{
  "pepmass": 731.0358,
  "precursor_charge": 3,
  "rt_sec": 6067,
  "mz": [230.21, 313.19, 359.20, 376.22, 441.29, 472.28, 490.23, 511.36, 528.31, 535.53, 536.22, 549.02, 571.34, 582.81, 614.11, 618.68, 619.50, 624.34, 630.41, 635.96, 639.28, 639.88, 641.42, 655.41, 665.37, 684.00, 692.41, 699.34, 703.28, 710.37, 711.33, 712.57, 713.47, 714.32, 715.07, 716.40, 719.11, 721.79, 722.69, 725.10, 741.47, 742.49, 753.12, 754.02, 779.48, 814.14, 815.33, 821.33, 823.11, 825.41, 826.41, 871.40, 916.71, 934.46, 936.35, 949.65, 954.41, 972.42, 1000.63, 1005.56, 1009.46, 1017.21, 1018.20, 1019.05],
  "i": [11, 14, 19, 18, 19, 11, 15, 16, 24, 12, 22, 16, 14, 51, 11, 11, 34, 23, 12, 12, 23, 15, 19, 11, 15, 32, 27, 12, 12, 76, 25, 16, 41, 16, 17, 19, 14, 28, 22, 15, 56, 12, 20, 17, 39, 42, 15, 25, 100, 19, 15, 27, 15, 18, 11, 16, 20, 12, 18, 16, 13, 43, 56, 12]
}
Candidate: (tmt)-ENYEK(tmt)DEDFLSSTR
ID confidence: 99%
Other candidates: nothing close
PTMs: a TMT 6/10/11-plex tag on the N-terminus and a TMT 6/10/11-plex tag on K5
Molecular formula: C89[13C]8H149N21[15N]2O34
Calculated monoisotopic mass: 2190.0846 Da
Intensity explained: 25%
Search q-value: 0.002
Protein match: Multiple PDZ domain protein (MPDZ, O75970)
Location: 492-505
Species: Homo sapiens
Peaks accounted for: 710.37: y6; 825.41: y7; 954.41: y8; 535.53: y9^2+; 359.20: b1; 619.50: b6^2+; 684.00: b7^2+; 741.47: b8^2+; 871.40: b10^2+; 692.41: y6-H2O; 725.10: prec-H2O^3+; 711.33: y6 isotope

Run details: Species sampled: Homo sapiens. Proteolysis was carried out with trypsin. Setup: Orbitrap Fusion, CID. The fragment scans are low resolution (about ±0.5 m/z).